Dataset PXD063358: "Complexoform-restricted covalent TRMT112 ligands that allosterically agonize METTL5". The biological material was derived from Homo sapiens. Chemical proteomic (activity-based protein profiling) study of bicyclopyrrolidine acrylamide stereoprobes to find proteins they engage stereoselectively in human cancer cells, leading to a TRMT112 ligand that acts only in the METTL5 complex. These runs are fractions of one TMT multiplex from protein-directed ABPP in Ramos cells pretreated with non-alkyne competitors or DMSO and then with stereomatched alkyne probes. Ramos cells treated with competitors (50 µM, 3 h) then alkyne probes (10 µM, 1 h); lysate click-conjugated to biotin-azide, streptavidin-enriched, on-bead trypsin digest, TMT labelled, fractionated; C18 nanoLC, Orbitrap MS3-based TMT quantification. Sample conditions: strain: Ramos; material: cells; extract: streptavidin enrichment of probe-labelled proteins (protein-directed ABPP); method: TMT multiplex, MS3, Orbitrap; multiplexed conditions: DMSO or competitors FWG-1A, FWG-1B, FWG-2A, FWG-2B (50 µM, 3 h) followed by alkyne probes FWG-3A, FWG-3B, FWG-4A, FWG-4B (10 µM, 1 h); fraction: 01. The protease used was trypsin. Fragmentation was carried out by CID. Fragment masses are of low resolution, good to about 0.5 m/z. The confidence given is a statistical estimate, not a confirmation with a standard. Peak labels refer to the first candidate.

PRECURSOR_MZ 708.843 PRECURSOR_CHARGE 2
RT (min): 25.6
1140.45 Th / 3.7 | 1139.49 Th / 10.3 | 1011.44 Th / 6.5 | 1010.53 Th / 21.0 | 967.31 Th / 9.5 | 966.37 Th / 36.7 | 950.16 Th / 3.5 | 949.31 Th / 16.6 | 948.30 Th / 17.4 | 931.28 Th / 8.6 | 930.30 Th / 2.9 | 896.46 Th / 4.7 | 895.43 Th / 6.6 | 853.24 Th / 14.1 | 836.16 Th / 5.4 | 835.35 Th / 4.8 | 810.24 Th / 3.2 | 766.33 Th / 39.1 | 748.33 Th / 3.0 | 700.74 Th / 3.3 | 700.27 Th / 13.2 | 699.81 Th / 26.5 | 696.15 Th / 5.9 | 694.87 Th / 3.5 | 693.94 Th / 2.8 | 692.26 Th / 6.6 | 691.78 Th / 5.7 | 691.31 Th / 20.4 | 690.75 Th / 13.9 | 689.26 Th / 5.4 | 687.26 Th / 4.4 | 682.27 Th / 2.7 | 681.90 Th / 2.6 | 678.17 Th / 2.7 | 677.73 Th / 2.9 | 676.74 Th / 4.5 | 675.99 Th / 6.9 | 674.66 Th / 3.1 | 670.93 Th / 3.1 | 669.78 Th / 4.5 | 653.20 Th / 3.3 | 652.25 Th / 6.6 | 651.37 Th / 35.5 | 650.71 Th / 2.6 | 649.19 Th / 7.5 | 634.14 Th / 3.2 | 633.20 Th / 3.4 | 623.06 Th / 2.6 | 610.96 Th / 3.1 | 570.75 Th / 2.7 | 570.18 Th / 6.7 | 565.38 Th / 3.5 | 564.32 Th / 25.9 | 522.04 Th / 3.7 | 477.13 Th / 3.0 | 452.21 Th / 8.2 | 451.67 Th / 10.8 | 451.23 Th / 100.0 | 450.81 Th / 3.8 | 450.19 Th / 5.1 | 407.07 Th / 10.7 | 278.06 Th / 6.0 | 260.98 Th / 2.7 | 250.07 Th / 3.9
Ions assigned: 451.23 is y1 | 766.33 is y4 | 966.37 is b8 | 651.37 is y3 | 699.81 is prec-18^2 | 564.32 is y2 | 1010.53 is y6 | 948.30 is b8-18 | 853.24 is b7 | 407.07 is b3 | 1139.49 is y7 | 967.31 is b8 iso1 | 570.18 is y7^2 | 652.25 is y3 iso1 | 895.43 is y5 | 1011.44 is y6 iso1 | 278.06 is b2 | 836.16 is b7-17 | 896.46 is y5 iso1 | 250.07 is a2 | 1140.45 is y7 iso1 | 522.04 is b4 | 565.38 is y2 iso1 | 633.20 is b5-18 | 260.98 is b2-17
Likeliest peptide: NYEDEDSLK(tmtpro), secure
PTMs: a TMTpro tag on K9
Calculated monoisotopic mass: 1415.6741 Da
Explained intensity: 65%
From protein: DNA topoisomerase 2-alpha (TOP2A, P11388)
Measured neutral mass: 1415.671 Da
Stretches of unproven order: N1-Y2